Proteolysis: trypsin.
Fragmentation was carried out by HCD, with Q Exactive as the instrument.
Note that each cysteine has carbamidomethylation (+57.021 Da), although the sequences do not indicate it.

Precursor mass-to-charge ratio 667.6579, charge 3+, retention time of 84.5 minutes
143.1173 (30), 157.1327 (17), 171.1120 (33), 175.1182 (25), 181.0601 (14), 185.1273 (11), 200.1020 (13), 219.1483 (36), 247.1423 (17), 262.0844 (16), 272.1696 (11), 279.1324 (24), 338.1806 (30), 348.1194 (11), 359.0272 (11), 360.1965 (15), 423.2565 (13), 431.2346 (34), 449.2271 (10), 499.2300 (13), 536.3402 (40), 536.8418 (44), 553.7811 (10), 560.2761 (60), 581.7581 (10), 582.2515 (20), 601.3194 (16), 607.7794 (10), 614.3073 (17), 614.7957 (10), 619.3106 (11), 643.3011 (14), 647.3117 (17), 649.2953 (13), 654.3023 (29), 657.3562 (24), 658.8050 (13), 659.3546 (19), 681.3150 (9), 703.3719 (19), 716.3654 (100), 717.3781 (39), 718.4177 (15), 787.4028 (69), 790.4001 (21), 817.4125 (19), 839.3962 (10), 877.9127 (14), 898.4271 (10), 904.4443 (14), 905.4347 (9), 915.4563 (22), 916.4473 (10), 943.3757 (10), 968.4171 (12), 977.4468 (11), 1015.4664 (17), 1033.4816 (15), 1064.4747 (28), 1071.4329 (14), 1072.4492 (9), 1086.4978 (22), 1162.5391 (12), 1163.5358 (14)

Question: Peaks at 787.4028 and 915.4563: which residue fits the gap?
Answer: It works out to 128.0535, which fits glutamine (Q) (residue mass 128.0586).

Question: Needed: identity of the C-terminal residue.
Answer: Arginine, i.e. R.

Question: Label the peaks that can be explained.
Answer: {"y(1)": 175.1182, "y(3)": 360.1965, "y(4)": 431.2346, "y(5)": 560.2761, "y(7)": 716.3654, "y(8)": 787.4028, "y(9)": 915.4563, "y(18) 2+": 877.9127, "b(2)": 247.1423, "b(10)": 1015.4664, "b(11)": 1086.4978, "b(12) 2+": 607.7794, "b(13) 2+": 643.3011, "y(9)-NH3": 898.4271, "y(9)-H2O 2+": 449.2271, "b(10)-H2O 2+": 499.2300, "a(2)": 219.1483}

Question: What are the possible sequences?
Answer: FVASHPM(+15.99)AGTAQAGVEAGQR
Confidence: 99%

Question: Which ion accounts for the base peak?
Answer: Assignment for m/z 716.3654: y(7), i.e. the last 7 residues (GVEAGQR), charge 1+.

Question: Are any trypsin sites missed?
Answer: No missed cleavages.

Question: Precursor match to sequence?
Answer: Theoretical m/z = 667.6584, thus error = -0.8 ppm.